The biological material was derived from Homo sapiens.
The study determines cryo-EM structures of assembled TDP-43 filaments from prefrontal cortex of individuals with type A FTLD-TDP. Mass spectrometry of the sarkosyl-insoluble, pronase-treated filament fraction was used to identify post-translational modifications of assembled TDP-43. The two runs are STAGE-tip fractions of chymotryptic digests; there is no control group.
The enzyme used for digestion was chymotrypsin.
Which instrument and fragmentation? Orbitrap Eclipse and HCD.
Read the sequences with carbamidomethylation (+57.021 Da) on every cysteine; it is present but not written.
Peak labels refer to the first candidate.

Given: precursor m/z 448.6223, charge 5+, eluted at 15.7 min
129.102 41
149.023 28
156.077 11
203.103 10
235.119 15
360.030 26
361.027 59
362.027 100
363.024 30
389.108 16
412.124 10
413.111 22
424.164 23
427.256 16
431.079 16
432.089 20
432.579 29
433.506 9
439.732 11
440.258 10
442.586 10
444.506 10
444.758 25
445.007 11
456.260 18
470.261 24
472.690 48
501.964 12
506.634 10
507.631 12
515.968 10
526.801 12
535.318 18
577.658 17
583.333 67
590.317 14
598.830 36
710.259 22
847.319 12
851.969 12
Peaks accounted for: 710.259 y5, 847.319 y6, 424.164 y6^2, 472.690 y7^2, 470.261 b8^2, 526.801 b9^2, 432.579 b11^3
Putative peptide: VAARRQQELKDPHCRDEM (confidence 0.90)
Mods: only the fixed ones
Calculated mass: 2238.0746 Da
Precursor mass error: +0.2 ppm
Explained intensity: 19%
Bonds covered: 5 of 17
Source protein: Catenin alpha-2 (CTNNA2, P26232)
Position in protein: 189-206
Species: Homo sapiens
Measured neutral mass: 2238.075 Da
Order not fixed by the main ion series: V1-E8, K10-D11, C14-M18